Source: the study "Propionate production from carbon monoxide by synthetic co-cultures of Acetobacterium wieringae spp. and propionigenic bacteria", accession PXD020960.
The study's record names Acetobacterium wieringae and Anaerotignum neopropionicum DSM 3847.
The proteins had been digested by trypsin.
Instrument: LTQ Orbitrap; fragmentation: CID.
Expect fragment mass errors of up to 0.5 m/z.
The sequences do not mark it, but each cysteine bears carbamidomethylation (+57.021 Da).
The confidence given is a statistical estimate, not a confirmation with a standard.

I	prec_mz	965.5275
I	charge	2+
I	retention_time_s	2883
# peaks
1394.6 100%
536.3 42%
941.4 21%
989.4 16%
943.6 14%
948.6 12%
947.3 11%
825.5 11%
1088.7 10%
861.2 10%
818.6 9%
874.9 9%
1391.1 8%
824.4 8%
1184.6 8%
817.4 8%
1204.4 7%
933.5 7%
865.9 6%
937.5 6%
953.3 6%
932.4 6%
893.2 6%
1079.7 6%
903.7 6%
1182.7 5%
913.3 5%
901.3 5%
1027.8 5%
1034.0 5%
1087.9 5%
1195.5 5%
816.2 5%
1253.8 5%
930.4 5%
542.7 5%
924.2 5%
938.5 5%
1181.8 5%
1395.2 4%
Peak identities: y5+ (536.3), y8+ +DPI (861.2), y9+ +K (989.4), y10+ +V (1088.7), b9+ (941.4), b11+ +KD (1184.6), b13+ +PI (1394.6), b17++ (874.9), b8-H2O+ (824.4), b16++ or b8-NH3+ (825.5)
Leading candidate: AIDMINAIVKDPIPGTVY
Conf.: confident, 99%
PTMs: none | Molecular formula: C88H144N20O26S | Monoisotopic mass: 1929.0281 Da | Error: +6.4 ppm | Protein: Polyribonucleotide nucleotidyltransferase (pnp, A0A136WDG9) | Protein positions: 617-634 | Cleavage: one end was not made by the enzyme